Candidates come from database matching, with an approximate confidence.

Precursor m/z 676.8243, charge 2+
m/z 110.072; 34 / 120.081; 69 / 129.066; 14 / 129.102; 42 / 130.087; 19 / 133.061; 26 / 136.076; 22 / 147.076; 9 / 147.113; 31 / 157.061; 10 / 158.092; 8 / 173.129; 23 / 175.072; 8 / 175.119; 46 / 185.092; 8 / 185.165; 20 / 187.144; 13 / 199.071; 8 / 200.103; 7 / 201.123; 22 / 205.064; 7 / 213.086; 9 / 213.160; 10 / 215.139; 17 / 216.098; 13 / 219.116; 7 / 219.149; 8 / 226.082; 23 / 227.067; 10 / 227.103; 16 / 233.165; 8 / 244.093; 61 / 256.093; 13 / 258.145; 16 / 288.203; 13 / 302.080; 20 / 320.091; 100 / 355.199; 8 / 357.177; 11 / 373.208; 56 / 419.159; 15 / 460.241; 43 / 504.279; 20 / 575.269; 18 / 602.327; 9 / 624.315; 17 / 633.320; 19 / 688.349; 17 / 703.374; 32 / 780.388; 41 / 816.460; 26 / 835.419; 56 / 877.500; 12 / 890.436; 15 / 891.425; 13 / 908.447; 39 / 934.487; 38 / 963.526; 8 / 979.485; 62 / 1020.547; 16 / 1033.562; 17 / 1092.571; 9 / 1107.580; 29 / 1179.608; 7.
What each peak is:
* 120.081 = F immonium
* 129.102 = y1-H2O+
* 130.087 = y1-NH3+
* 147.113 = y1+
* 256.093 = b3-CH4SO+
* 258.145 = y2-H2O+
* 302.080 = b3-H2O+
* 320.091 = b3+
* 355.199 = y3-H2O+
* 373.208 = y3+
* 419.159 = b4+
* 460.241 = y4+
* 575.269 = y5+
* 688.349 = y6+
* 835.419 = y7+
* 934.487 = y8+
* 1033.562 = y9+
Ranking:
- DGM[Oxidation]VVFLDSPEK | 0.99
Chemical formula: C59H93N13O21S; Mass error: +0.8 ppm; Intensity explained: 40%; Order not shown by the fragments: D1-M3, P10-E11

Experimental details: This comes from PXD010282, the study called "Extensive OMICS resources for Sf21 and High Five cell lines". Species listed for the study: Spodoptera frugiperda and Trichoplusia ni. Protease: trypsin. These are deconvoluted peaks, so an ion of higher charge, the precursor included, can appear at its 1+ m/z.